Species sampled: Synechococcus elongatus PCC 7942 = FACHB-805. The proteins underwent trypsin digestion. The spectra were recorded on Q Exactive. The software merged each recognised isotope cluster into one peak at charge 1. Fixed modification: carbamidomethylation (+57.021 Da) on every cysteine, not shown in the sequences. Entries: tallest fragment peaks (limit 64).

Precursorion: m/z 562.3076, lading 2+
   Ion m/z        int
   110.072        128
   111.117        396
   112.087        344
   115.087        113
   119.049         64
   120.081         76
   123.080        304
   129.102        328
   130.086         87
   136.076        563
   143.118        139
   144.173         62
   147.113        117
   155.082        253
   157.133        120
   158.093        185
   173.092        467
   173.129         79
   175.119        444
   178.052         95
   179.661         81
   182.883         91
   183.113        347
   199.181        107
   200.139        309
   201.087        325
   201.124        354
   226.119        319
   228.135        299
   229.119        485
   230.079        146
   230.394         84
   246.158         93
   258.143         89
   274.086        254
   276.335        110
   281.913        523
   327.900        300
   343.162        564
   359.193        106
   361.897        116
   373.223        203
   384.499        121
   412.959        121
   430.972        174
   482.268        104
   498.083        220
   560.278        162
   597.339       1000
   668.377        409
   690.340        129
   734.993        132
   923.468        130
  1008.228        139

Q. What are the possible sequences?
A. LDNLAPQPGAK
Posterior probability: 0.98

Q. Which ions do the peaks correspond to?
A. 597.34 -> y6, 343.16 -> b3, 229.12 -> b2, 668.38 -> y7, 201.12 -> a2, 129.10 -> y1-18, 226.12 -> int. PGA, 200.14 -> y2-18, 147.11 -> y1, 258.14 -> y3-17, 130.09 -> y1-17

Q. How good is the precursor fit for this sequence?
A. That is an error of -2.4 ppm, since the calculated m/z is 562.3089.

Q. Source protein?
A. Large ribosomal subunit protein uL15 (rplO, P31160), residues 3 to 13.

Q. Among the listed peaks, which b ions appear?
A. b2 and b3.

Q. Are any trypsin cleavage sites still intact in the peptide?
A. Count: 0.